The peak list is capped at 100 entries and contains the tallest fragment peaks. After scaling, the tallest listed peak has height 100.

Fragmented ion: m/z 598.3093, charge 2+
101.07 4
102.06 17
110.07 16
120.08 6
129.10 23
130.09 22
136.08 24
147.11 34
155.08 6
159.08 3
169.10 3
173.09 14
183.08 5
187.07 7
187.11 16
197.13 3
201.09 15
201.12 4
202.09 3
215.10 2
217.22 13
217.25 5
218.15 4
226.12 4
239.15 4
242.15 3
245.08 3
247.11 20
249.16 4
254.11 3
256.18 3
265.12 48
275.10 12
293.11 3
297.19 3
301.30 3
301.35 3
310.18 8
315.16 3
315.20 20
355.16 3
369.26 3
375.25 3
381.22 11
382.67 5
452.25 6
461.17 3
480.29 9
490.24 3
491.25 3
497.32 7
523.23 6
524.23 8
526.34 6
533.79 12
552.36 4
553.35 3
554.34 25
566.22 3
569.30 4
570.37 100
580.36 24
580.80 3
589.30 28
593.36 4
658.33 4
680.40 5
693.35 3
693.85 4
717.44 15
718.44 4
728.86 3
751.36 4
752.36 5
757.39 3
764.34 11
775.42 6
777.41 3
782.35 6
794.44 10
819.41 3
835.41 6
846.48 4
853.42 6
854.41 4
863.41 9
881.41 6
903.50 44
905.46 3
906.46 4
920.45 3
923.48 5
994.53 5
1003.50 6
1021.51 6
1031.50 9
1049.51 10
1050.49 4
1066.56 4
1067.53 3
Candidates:
- EYGEFRVPAK - firm, 99%
PTMs: none | Calculated monoisotopic mass: 1194.6033 Da | Precursor error: +0.6 ppm | Source protein: Kalirin (Kalrn, A2CG49) | Order taken from the database: none
Identified fragments: 102.06 (a1); 120.08 (imm(F)); 129.10 (y1-H2O); 130.09 (y1-NH3); 136.08 (imm(Y)); 147.11 (y1); 159.08 (internal GE-CO); 169.10 (internal PA); 187.07 (internal GE); 197.13 (internal VP); 201.12 (y2-NH3); 218.15 (y2); 256.18 (internal RV); 265.12 (a2); 275.10 (b2-H2O); 293.11 (b2); 297.19 (y3-H2O); 315.20 (y3); 382.67 (b6-H2O++); 452.25 (y8++); 461.17 (b4-H2O); 490.24 (internal GEFR); 533.79 (y9++); 553.35 (y5-NH3); 570.37 (y5); 589.30 (precursor-H2O++); 717.44 (y6); 764.34 (b6-H2O); 782.35 (b6); 846.48 (y7); 853.42 (a7); 863.41 (b7-H2O); 881.41 (b7); 903.50 (y8); 1021.51 (a9); 1031.50 (b9-H2O); 1049.51 (b9); 1066.56 (y9)
Likely co-fragmented peptide: EAAENSLVAYK (2+, m/z 597.80): 201.09 (b2); 310.18 (y2); 381.22 (y3); 593.36 (y5); 680.40 (y6); 794.44 (y7); 923.48 (y8)

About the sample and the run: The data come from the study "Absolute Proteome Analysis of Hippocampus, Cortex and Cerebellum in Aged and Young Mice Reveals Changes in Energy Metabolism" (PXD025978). Taxonomy: Mus musculus. Protein cleavage by trypsin. The instrument in this experiment was Q Exactive HF; ions were fragmented by HCD.